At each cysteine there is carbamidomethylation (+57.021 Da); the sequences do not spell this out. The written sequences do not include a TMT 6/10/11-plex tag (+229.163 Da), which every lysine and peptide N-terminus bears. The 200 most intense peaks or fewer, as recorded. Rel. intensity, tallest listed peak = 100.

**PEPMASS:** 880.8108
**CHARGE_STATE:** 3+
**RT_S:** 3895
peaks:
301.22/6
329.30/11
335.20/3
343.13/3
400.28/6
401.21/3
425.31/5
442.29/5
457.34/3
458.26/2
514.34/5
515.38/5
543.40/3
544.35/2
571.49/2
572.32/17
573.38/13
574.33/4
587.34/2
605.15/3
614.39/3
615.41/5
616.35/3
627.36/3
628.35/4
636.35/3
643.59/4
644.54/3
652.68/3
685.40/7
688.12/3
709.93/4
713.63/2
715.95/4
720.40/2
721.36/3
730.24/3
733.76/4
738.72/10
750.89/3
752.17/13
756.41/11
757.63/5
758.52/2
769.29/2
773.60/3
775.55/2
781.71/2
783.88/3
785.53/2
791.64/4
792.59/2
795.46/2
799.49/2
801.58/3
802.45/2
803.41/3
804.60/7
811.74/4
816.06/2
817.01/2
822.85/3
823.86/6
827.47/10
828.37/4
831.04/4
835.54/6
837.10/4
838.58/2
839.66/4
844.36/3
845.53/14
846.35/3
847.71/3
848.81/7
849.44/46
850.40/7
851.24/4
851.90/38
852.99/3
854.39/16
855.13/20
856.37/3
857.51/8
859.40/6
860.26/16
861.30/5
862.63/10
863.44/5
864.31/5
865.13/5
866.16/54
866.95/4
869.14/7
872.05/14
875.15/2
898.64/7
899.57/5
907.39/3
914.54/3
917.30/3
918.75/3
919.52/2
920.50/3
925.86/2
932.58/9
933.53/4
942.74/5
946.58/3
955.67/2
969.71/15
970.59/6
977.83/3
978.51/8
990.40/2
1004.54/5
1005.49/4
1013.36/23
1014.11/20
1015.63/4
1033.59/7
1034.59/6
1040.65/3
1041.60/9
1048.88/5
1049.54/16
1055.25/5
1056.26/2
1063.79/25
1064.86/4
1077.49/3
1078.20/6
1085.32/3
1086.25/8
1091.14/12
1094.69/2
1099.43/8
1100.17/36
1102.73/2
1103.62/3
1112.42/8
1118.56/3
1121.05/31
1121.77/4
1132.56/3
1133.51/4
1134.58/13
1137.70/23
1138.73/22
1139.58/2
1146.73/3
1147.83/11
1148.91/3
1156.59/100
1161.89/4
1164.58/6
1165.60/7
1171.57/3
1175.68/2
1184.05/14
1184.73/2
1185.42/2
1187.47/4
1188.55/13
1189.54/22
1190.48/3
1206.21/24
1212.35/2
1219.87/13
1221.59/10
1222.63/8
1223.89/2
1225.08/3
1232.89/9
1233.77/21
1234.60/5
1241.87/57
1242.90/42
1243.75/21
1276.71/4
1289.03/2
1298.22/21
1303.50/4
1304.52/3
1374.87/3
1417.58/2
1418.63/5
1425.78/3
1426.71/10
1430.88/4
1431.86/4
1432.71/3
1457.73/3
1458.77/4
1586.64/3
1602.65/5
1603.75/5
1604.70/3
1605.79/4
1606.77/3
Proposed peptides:
#1 VANTSTQTM(+15.99)GPR(+14.02)PAAAAAAATPAVR - 0.85
Modifications: oxidation on M9 and methylation on R12; Theoretical neutral mass: 2639.4016 Da; Mass error: +3.4 ppm; Explained intensity: 23%; Bonds covered: 14 of 24; Species: Homo sapiens; Observed mass: 2639.411 Da
Ions assigned:
b1	329.30
b2	400.28
y4	442.29
b3	514.34
y5	543.40
y6	614.39
b4	615.41
b4 13C	616.35
y8	756.41
b6	803.41
y9	827.47
y9 13C	828.37
b15²⁺	872.05
y11 or b18-H2O²⁺	969.71
b20²⁺	1049.54
b21-H2O²⁺	1091.14
b21²⁺	1100.17
y23²⁺	1121.05
y13	1137.70
y24²⁺	1156.59
b23²⁺	1184.05
b24²⁺	1233.77

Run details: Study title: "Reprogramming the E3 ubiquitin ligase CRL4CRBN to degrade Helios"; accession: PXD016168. Sample origin: Homo sapiens. The sample: run type: fraction series; strain: Jurkat; material: cells; health: T-cell acute lymphoblastic leukemia cell line; time: 4 hours; tmt channels: vehicle (DMSO) x3, ALV1 1 µM, ALV2 1 µM; fraction: 24. For digestion, trypsin was used. The fragmentation method was CID, and the measurements were made on Orbitrap Fusion Lumos. Fragments were measured at unit resolution, so match them within 0.5 m/z.